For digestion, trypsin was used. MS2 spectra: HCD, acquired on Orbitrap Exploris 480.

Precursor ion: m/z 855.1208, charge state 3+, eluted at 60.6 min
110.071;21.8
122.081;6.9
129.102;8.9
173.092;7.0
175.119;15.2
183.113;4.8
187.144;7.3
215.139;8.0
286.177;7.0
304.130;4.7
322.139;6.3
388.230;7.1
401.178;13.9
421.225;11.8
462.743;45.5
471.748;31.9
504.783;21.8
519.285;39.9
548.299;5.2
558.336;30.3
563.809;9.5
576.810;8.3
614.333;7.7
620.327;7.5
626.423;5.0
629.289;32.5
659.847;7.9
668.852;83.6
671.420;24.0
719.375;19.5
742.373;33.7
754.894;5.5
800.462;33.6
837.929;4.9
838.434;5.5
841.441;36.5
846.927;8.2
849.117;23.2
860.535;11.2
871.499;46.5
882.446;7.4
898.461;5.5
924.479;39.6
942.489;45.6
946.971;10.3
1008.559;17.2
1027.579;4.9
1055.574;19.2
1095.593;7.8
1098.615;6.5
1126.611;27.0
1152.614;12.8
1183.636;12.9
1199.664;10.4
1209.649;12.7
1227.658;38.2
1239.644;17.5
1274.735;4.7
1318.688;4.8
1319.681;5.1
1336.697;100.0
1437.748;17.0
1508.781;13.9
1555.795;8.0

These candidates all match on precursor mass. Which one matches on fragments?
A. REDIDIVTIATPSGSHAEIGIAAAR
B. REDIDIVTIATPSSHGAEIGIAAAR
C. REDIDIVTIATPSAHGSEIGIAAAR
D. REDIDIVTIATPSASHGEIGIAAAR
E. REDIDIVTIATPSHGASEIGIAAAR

The answer is A.

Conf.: 0.99
Assignments: 110.07: H immonium | 173.09: int AT | 175.12: y1 | 187.14: int TI-CO | 215.14: int TI | 286.18: int TIA | 388.23: y4 | 401.18: b3 | 421.23: b7++ | 462.74: b8-H2O++ | 471.75: b8++ | 504.78: y10++ | 519.29: b9-H2O++ | 548.30: y11++ | 558.34: y6 | 563.81: b10++ | 576.81: y12++ | 614.33: b11++ | 620.33: y13++ | 629.29: b5 | 659.85: y14-H2O++ | 668.85: y14++ | 671.42: y7 | 719.38: y15++ | 742.37: b6 | 754.89: y16++ | 800.46: y8 | 837.93: b16-H2O++ | 838.43: b16-H2O++ M+1 | 841.44: b7 | 846.93: b16++ | 849.12: precursor-H2O+++ | 871.50: y9 | 882.45: b17++ | 924.48: b8-H2O | 942.49: b8 | 946.97: b18++ | 1008.56: y10 | 1027.58: a9 | 1055.57: b9 | 1095.59: y11 | 1098.62: a10 | 1126.61: b10 | 1152.61: y12 | 1199.66: a11 | 1209.65: b11-H2O | 1227.66: b11 | 1239.64: y13 | 1318.69: y14-H2O | 1319.68: y14-NH3 | 1336.70: y14 | 1437.75: y15 | 1508.78: y16 | 1555.80: b15